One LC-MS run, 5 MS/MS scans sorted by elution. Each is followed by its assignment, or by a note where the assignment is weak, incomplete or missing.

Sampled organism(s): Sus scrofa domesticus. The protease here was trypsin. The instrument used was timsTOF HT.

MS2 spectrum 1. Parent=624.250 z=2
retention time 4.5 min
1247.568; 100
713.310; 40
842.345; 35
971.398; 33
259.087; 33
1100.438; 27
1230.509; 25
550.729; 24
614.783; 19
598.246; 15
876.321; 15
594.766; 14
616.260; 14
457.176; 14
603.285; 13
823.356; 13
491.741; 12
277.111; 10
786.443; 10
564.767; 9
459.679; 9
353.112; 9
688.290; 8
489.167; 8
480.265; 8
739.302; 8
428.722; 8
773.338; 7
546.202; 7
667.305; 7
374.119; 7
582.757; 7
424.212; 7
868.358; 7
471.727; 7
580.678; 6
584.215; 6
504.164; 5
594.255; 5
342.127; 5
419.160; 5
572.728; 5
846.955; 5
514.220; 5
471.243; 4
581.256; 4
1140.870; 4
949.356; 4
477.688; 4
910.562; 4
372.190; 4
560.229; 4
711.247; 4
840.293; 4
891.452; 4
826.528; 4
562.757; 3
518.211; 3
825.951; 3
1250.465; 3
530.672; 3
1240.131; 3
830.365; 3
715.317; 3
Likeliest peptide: KNEPEDEEEE - 98%
Mods: none; Cleavages seen: 5 of 9; Precursor neutral mass: 1246.485 Da; Order not fixed by the main ion series: K1-E3, P4-D6
Ion assignments: 372.190 b3, 374.119 internal EDE, 477.688 b8-NH3^2+, 550.729 b9^2+, 581.256 b5-NH3, 713.310 b6, 842.345 b7, 876.321 y7, 971.398 b8, 1100.438 b9

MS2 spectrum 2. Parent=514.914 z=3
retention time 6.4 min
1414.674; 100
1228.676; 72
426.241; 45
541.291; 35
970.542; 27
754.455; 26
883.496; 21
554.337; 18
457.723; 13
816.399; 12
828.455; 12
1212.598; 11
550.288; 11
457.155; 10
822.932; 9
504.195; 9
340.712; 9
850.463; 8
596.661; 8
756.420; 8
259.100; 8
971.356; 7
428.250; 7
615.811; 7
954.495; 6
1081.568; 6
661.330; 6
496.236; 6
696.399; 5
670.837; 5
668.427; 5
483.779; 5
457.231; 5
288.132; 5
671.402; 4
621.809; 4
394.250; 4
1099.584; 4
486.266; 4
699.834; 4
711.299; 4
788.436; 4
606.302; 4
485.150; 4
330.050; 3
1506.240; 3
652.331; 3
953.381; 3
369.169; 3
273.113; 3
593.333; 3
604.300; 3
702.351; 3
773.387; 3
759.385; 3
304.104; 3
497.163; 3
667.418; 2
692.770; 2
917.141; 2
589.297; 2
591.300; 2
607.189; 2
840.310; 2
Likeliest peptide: GAGEEESESLKPRPG - 99%
Mods: none; Cleavages seen: 7 of 14; Precursor neutral mass: 1541.720 Da; Order not fixed by the main ion series: G1-A2, G3-E5, E6-S7, P12-G15
Ion assignments: 426.241 y4, 541.291 y10-H2O^2+, 550.288 y10^2+, 554.337 y5, 606.302 y11-NH3^2+, 667.418 y6, 754.455 y7, 883.496 y8, 1081.568 y10-H2O, 1099.584 y10, 1414.674 y13

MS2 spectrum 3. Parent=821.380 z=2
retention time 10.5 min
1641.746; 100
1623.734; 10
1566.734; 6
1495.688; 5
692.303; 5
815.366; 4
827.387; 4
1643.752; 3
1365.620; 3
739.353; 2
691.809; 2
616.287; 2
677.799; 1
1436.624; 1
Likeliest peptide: EFDGKTHPGGPGSDLAG - 90%
Mods: none; Cleavages seen: 6 of 16; Precursor neutral mass: 1640.745 Da; Order not fixed by the main ion series: E1-F2, D3-H7, P8-G10, P11-D14
Ion assignments: 616.287 y7, 691.809 b14^2+, 739.353 b15-H2O^2+, 815.366 b7, 827.387 y10, 1365.620 y15, 1495.688 b15, 1566.734 b16, 1641.746 p

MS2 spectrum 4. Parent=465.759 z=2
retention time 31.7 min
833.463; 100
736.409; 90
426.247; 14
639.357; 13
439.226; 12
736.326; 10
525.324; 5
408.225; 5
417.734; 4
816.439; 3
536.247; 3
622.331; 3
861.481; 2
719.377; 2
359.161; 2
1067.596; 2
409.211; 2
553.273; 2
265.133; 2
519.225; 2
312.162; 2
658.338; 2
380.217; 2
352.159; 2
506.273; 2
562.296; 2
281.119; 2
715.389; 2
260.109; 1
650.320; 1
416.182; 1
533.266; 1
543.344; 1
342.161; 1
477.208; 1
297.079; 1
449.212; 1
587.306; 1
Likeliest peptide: PPPNVPGPR - 99%
Mods: none; Cleavages seen: 4 of 8; Precursor neutral mass: 929.503 Da; Order not fixed by the main ion series: N4-V5, P6-R9
Ion assignments: 408.225 internal PPNV, 426.247 y4, 562.296 internal PPNVPG, 622.331 y6-NH3, 639.357 y6, 719.377 y7-NH3, 736.409 y7, 816.439 y8-NH3, 833.463 y8

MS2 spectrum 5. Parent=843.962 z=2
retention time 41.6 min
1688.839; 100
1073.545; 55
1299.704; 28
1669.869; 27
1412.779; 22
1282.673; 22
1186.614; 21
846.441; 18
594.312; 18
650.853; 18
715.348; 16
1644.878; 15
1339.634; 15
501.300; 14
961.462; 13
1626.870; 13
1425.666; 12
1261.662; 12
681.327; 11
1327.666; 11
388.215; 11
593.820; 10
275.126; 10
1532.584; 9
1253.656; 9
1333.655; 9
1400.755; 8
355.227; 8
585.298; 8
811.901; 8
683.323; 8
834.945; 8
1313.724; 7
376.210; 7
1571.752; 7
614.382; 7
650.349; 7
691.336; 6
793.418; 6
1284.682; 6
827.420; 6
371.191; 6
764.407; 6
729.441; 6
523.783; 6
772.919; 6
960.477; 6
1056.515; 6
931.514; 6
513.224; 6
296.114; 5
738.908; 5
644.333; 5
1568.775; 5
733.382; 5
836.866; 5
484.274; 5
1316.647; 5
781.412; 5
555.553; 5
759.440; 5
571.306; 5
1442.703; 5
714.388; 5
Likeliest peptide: KFQVNNDNLLLLQQ - 65% or other - 35%
Precursor neutral mass: 1685.909 Da
Ion assignments: 371.191 y3-NH3, 388.215 y3, 484.274 y4-NH3, 501.300 y4, 585.298 b10-NH3^2+, 593.820 b10^2+, 614.382 y5, 650.349 b11^2+, 834.945 p-H2O^2+, 1056.515 b9-NH3, 1073.545 b9, 1186.614 b10, 1282.673 b11-NH3, 1299.704 b11, 1412.779 b12